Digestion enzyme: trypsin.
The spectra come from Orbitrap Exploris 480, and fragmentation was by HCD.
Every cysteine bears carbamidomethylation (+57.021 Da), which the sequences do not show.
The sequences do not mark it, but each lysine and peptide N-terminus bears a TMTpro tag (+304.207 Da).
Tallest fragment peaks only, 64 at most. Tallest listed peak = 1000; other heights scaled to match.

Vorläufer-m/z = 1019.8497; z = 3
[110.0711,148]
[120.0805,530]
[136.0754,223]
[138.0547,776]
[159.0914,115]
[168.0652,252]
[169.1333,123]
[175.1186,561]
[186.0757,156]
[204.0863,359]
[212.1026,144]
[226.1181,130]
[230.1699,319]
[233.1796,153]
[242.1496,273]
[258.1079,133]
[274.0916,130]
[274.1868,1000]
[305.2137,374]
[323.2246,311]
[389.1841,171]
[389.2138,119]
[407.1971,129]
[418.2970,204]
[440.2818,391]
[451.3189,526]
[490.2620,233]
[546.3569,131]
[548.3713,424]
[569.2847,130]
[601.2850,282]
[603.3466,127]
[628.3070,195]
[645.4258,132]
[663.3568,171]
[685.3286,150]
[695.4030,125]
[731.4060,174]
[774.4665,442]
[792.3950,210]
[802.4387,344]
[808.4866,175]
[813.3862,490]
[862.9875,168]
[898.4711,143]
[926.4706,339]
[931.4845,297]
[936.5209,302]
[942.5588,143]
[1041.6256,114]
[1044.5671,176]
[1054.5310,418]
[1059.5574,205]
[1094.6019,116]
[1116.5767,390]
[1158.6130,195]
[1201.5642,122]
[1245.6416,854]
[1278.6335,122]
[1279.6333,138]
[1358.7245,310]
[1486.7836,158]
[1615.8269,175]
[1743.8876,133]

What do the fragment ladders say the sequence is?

The uncharged mass of the precursor at m/z 1019.8497 (3+) is 3056.527 Da.

The y series is read from the C-terminus and starts from water plus a proton (19.018):
y1 175.1186: +156.1008 = R
y2 274.1868: +99.0682 = V
y3 389.2138: +115.0270 = D
y4 490.2620: +101.0482 = T
y5 603.3466: +113.0846 = L/I
y6 731.4060: +128.0594 = Q
y7 802.4387: +71.0327 = A
y8 931.4845: +129.0458 = E
y9 1044.5671: +113.0826 = L/I
y10 1158.6130: +114.0459 = N
y11 1245.6416: +87.0286 = S
y12 1358.7245: +113.0829 = L/I
y13 1486.7836: +128.0591 = Q
y14 1615.8269: +129.0433 = E
y15 1743.8876: +128.0607 = Q
Interval from the last y ion to the full peptide (MH+): 1313.65 = residues not identified by this step

b series, N-terminal end first, starting from the mass of a proton (1.007):
b2 628.3070: +627.2997 = a gap consistent with C(+57.02) + Y, after taking off the terminal +304.21
b3 685.3286: +57.0216 = G
b4 813.3862: +128.0576 = Q
b5 926.4706: +113.0844 = L/I
b6 1054.5310: +128.0604 = Q
b7 1201.5642: +147.0332 = M(+15.99)

Across the two ladders, b 1201.5642 to the complement of y 1743.8876: 113.09 = L/I

These steps get as far as [627.2997]GQLQM[Oxidation]LQEQLSNLEAQLTDVR, leaving the gaps open. L = Leu or Ile.

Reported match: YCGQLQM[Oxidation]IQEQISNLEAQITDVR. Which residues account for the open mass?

[TMTpro]-YC[Carbamidomethyl] accounts for the 627.2997 gap (calc. 627.301).
The whole peptide comes to 3056.523 Da, against 3056.527 measured.

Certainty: firm
Ion assignments: {"y1": 175.1186, "y2": 274.1868, "y3": 389.2138, "y4": 490.2620, "y5": 603.3466, "y6": 731.4060, "y7": 802.4387, "y8": 931.4845, "y9": 1044.5671, "y10": 1158.6130, "y11": 1245.6416, "y12": 1358.7245, "y13": 1486.7836, "y14": 1615.8269, "y15": 1743.8876, "b2": 628.3070, "b3": 685.3286, "b4": 813.3862, "b5": 926.4706, "b6": 1054.5310, "b7": 1201.5642, "a1": 440.2818, "a5": 898.4711, "QL internal": 242.1496, "QE internal": 258.1079, "LQM[Oxidation] internal": 389.1841, "immonium Y": 136.0754, "intact tag": 305.2137}